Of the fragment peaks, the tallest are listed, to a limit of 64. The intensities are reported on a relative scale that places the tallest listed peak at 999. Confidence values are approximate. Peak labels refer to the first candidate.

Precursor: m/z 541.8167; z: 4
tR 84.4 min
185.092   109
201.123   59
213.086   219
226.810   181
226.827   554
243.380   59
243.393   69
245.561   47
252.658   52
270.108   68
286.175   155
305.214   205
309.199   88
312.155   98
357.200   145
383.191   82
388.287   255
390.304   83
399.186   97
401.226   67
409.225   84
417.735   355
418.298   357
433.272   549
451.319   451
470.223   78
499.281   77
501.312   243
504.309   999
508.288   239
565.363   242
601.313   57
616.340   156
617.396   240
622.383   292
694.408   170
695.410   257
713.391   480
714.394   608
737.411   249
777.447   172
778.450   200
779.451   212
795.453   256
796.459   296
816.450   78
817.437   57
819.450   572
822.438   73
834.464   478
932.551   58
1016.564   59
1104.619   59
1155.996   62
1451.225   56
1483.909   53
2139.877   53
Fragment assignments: {"internal PD-CO": 185.092, "internal LS": 201.123, "internal PD": 213.086, "internal PDG": 270.108, "internal ITA": 286.175, "intact tag": 305.214, "internal LPDG": 383.191, "y5-NH3 2+": 409.225, "y5 2+": 417.735, "b1": 433.272, "y1": 451.319, "b2": 504.309, "y2": 565.363, "b3": 617.396, "y3": 622.383, "y4": 737.411, "y5-H2O": 816.450, "y5-NH3": 817.437, "b5": 819.450, "y5": 834.464, "b7-NH3": 1016.564, "b8": 1104.619}
Potential peptides:
  (+304.21)-QALSDITAILPDGNK(+304.21) | 99%
Monoisotopic mass: 2163.2396 Da | Mass error: -0.9 ppm | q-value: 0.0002 | Precursor neutral mass: 2163.238 Da | Residues the ladder does not order: S4-D5, I6-A8

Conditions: Digestion was done with trypsin. Instrument of acquisition: Orbitrap Fusion Lumos.